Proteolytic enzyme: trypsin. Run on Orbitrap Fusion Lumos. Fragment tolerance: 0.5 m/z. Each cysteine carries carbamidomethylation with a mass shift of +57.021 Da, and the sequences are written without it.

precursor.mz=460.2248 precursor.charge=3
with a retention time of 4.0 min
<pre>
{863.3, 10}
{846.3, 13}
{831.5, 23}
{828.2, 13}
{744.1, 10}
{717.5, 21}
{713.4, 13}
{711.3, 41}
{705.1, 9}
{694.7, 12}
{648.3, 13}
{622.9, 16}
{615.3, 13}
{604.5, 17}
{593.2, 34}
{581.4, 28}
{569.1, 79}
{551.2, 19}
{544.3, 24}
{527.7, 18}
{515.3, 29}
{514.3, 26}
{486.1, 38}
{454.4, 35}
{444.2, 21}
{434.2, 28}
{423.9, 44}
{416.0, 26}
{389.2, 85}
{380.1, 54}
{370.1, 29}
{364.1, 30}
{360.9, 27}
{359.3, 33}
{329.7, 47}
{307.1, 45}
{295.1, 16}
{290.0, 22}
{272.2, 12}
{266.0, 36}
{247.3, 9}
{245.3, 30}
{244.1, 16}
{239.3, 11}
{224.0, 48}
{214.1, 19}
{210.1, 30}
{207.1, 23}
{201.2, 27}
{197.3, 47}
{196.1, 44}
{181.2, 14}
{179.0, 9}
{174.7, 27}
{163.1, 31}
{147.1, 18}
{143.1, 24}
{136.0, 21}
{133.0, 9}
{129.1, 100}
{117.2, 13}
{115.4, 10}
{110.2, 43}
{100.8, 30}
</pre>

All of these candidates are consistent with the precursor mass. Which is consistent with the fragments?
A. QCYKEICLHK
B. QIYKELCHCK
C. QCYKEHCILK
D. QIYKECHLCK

B
Looking at matched b and y ions, we get 1 for A, 9 for B, 3 for C and 7 for D.

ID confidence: very strong, 99%
Peak labels:
y1 147.1
y2 307.1
y3 444.2
y5 717.5
y5²⁺ 359.3
y6 846.3
y6²⁺ 423.9
y8²⁺ 569.1
y8³⁺ 380.1
y1-H2O 129.1
b4-H2O 515.3
a2 214.1
precursor-H2O³⁺ 454.4
immonium H 110.2
immonium Y 136.0